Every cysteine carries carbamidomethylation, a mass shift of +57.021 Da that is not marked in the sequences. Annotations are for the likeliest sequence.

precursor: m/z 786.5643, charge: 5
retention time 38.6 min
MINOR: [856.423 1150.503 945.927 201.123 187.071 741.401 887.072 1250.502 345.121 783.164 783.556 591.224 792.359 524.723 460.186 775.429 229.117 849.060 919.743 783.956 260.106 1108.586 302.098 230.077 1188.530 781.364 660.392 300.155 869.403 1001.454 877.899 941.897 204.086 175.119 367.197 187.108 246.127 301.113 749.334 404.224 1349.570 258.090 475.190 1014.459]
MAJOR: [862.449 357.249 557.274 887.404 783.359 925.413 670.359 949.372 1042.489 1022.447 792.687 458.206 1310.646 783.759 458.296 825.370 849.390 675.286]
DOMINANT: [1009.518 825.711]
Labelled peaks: [(825.711, "y21^3+ isotope"), (557.274, "b5"), (887.404, "y23^3+ isotope"), (783.359, "p-NH3^5+ isotope"), (925.413, "y24^3+"), (670.359, "b6"), (1042.489, "b10"), (1022.447, "y9"), (792.687, "y20^3+ isotope"), (458.206, "b4"), (783.759, "p-NH3^5+ 3rd isotope"), (825.370, "y21^3+"), (849.390, "y22^3+ isotope"), (856.423, "b8"), (1150.503, "y10"), (945.927, "y16^2+"), (741.401, "b7"), (887.072, "y23^3+"), (345.121, "b3"), (783.164, "p-NH3^5+"), (783.556, "p-NH3^5+ 2nd isotope"), (792.359, "y20^3+"), (849.060, "y22^3+"), (302.098, "int. DAD"), (300.155, "int. LAD"), (1001.454, "y26^3+"), (175.119, "y1"), (301.113, "int. DNA"), (749.334, "y19^3+"), (404.224, "y4"), (1014.459, "y17^2+")]
Suggested sequence: SPCIVLADADLDNAVEFAHHGVFYHQGQCCIAASR
Certainty: confident
Other contenders: nothing close
Cleavages seen: 20 of 34
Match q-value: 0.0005
Measured neutral mass: 3927.785 Da

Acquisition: The peptides result from digestion with trypsin. MS/MS fragmentation: HCD.